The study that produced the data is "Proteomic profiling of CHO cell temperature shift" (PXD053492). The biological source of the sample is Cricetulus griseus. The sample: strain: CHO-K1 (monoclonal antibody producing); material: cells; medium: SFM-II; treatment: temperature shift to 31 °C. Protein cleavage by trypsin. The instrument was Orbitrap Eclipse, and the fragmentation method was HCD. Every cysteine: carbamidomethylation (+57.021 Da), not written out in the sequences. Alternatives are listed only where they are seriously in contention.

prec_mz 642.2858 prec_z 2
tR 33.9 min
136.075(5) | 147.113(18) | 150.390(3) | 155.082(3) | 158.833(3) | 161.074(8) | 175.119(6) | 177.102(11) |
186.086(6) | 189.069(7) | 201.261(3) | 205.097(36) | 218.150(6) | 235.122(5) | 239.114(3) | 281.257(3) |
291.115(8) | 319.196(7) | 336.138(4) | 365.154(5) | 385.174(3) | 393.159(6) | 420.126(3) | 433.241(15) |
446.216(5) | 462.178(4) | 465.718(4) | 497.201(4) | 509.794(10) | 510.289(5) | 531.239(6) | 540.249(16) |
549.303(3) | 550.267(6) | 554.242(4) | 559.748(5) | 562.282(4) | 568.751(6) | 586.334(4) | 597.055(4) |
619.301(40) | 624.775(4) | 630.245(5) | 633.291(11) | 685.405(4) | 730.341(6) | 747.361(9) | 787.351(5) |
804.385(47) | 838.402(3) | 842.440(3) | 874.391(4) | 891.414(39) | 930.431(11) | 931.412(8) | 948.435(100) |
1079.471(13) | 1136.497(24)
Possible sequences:
* FGMGSGQGENTAK, probability 0.99
Elemental formula: C52H82N16O20S
Theoretical neutral mass: 1282.5612 Da
Precursor mass error: -3.2 ppm
Matched intensity: 79%
Bond coverage: 12 of 12
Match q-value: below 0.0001
Observed mass: 1282.557 Da
Marked peaks: y1 +K (147.113), y2 +A (218.150), y3 +T (319.196), y4 +N (433.241), y5 +E (562.282), y6 +G (619.301), y7 +Q (747.361), y8 +G (804.385), y9 +S (891.414), y9²⁺ (446.216), y10 +G (948.435), y11 +M (1079.471), y11²⁺ (540.249), y12 +G (1136.497), y12²⁺ (568.751), b2 +FG (205.097), b3 +M (336.138), b4 +G (393.159), y7-NH3 (730.341), y8-NH3 (787.351), y9-NH3 (874.391), y10-H2O (930.431), y10-NH3 (931.412), y10-H2O²⁺ (465.718), y11-H2O²⁺ (531.239), y12-H2O²⁺ (559.748), b5-H2O (462.178), a2 (177.102), int GM-CO (161.074), int GQ (186.086), int GM (189.069)